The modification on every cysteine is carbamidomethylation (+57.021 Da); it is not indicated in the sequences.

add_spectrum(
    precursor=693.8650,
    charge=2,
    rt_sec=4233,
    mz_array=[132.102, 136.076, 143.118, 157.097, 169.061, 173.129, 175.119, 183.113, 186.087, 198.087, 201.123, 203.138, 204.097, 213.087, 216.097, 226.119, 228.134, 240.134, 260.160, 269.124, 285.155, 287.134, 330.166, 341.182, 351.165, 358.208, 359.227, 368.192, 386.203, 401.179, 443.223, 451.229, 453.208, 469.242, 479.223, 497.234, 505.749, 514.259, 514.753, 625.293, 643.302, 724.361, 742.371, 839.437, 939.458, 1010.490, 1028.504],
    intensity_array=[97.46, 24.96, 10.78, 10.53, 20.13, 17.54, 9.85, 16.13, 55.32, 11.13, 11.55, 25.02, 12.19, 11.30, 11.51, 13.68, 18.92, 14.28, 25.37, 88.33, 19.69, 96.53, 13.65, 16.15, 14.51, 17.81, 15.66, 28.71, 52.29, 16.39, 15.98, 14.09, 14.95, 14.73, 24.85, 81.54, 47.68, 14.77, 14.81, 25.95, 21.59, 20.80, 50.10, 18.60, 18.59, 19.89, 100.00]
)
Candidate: GQTVEQVTNAVGAL 0.99
Modifications: none
Elemental formula: C58H99N17O22
Monoisotopic mass: 1385.7151 Da
Mass error: +0.3 ppm
Intensity explained: 77%
Cleavages seen: 9 of 13
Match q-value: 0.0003
Peptide ends: one end was not made by the enzyme
Stretches of unproven order: G1-Q2, E5-Q6, T8-A10
Fragment matches:
132.102  y1
157.097  internal-VG
169.061  b2-NH3
173.129  internal-TV-CO
183.113  internal-TV-H2O
186.087  b2
198.087  internal-TN-H2O
201.123  internal-TV
203.138  y2
216.097  internal-TN
228.134  internal-QV
260.160  y3
269.124  b3-H2O
285.155  internal-NAV
287.134  b3
330.166  internal-TVE
358.208  a4
359.227  y4
368.192  b4-H2O
386.203  b4
443.223  internal-QVTN
497.234  b5-H2O
625.293  b6-H2O
643.302  b6
724.361  b7-H2O
742.371  b7
939.458  b9-H2O
1010.490  b10-H2O
1028.504  b10

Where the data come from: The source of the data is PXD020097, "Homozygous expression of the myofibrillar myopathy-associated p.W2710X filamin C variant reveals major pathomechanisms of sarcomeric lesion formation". The sample derives from Mus musculus. The study examines homozygous knock-in mice carrying the myofibrillar myopathy-associated filamin C p.W2711X truncation to uncover mechanisms of sarcomeric lesion formation. Type I and type II fibers were laser-microdissected from soleus muscle of homozygous and wild-type mice and compared by label-free spectral-counting proteomics. Experimental condition: material: soleus muscle fiber sarcoplasm, laser-microdissected; extract: tryptic digest. The digesting enzyme was trypsin. The data come from Q Exactive.